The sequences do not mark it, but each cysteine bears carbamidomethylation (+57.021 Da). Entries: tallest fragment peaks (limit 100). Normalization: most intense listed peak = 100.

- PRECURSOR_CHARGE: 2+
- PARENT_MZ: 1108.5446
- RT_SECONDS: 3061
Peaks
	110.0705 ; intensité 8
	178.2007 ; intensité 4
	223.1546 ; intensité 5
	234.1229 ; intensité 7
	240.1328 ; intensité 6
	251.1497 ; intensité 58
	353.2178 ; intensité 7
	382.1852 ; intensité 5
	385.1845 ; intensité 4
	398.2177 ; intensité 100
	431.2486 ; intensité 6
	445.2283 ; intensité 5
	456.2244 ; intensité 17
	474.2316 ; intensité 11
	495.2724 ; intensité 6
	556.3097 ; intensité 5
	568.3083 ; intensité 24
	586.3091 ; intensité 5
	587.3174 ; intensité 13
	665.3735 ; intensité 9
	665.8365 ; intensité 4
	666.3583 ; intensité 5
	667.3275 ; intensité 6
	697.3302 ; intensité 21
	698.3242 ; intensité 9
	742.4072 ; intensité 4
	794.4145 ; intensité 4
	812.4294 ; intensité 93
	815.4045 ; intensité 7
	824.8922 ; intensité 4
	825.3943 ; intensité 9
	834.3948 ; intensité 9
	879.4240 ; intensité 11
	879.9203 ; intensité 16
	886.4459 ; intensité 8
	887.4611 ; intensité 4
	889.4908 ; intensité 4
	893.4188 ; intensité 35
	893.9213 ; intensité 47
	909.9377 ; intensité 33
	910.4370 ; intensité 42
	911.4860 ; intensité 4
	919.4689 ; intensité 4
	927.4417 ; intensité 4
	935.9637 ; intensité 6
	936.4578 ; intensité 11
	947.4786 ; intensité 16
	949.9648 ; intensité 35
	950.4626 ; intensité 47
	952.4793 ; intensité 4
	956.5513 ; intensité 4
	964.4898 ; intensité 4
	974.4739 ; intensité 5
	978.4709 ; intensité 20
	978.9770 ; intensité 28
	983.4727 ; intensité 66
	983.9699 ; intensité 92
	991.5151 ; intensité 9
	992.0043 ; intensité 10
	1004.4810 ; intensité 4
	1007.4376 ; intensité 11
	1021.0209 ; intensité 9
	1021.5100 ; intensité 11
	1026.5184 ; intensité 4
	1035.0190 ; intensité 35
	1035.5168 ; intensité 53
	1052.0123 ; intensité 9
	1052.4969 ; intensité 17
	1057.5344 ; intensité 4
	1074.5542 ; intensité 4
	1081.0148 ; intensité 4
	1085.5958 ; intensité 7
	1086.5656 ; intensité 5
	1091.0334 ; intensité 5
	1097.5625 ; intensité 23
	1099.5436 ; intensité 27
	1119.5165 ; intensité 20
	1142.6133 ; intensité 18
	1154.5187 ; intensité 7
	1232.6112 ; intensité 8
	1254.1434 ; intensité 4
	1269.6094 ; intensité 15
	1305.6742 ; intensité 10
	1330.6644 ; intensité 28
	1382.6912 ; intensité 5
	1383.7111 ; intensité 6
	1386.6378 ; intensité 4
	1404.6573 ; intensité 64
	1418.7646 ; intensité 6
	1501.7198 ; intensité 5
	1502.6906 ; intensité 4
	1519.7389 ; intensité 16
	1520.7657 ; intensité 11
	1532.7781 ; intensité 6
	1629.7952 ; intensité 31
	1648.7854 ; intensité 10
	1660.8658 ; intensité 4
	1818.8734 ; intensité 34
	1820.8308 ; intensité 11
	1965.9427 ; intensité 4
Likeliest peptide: LHFPSDHLGDLGDPFHLGLE
Confidence: 99%
Calculated mass: 2215.0698 Da
Matched intensity: 72%
Backbone bonds with an ion: 18 of 19
Fragment matches: 398.2177 (b3) | 812.4294 (y7) | 983.9699 (y18²⁺+i) | 983.4727 (y18²⁺) | 1404.6573 (b13) | 251.1497 (b2) | 1035.5168 (b19²⁺+i) | 950.4626 (b17²⁺+i) | 893.9213 (b16²⁺+i) | 910.4370 (y17²⁺+i) | 893.4188 (b16²⁺) | 1035.0190 (b19²⁺) | 949.9648 (b17²⁺) | 1818.8734 (y17) | 909.9377 (y17²⁺) | 978.9770 (b18²⁺+i) | 1099.5436 (p-H2O²⁺) | 568.3083 (y5) | 1097.5625 (y10) | 697.3302 (b6) | 1119.5165 (b10) | 978.4709 (b18²⁺) | 947.4786 (b8) | 1519.7389 (y14) | 1269.6094 (y12) | 1648.7854 (b15) | 665.3735 (int. PFHLGL) | 1052.0123 (y19²⁺) | 834.3948 (b7) | 1232.6112 (b11) | 110.0705 (H immonium) | 431.2486 (y4) | 495.2724 (b4) | 1382.6912 (y13) | 382.1852 (int. HFP) | 1501.7198 (b14) | 974.4739 (y18-H2O²⁺) | 223.1546 (a2) | 824.8922 (b15²⁺) | 927.4417 (y8) | 1965.9427 (y18) | 794.4145 (y7-H2O) | 1004.4810 (b9) | 1386.6378 (b13-H2O)

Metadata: Experimental condition: run type: standard. Precursor fragmentation: HCD. The peptides are synthetic standards.